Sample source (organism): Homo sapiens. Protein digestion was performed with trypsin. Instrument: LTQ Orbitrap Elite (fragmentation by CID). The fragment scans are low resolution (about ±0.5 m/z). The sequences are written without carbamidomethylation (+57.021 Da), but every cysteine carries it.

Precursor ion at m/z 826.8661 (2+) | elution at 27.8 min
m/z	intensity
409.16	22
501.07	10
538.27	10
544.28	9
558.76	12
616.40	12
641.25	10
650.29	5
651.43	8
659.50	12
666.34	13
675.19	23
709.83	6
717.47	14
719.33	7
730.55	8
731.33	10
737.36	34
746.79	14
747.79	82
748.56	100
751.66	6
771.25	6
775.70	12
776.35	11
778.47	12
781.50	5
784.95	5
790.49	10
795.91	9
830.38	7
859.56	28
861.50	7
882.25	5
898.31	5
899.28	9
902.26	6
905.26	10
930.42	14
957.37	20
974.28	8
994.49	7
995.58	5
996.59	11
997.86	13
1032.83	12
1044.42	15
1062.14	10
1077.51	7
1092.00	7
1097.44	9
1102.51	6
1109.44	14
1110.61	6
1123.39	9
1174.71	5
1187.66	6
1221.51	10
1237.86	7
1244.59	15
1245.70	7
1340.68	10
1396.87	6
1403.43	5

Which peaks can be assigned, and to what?
409.16 y3 | 538.27 y4 | 666.34 y5 | 737.36 y6 | 994.49 y8 | 1109.44 y9 | 747.79 y12++ | 544.28 b5 | 1244.59 b11 | 719.33 y6-H2O | 790.49 y7-H2O | 641.25 b6-H2O | 898.31 b8-H2O | 899.28 b8-NH3 | 1097.44 b10-H2O | 995.58 y8 isotope | 1110.61 y9 isotope | 1245.70 b11 isotope

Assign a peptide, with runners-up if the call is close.
GTPCQDWAAQEPHR
Confidence: 99%

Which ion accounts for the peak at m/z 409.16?
m/z 409.16 = y3; the last 3 residues (PHR), charge 1+.

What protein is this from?
Plasminogen (PLG, P00747), residues 499 to 512.

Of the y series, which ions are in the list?
y3, y4, y5, y6, y8, y9 and y12.

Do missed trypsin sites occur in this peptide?
Zero missed sites.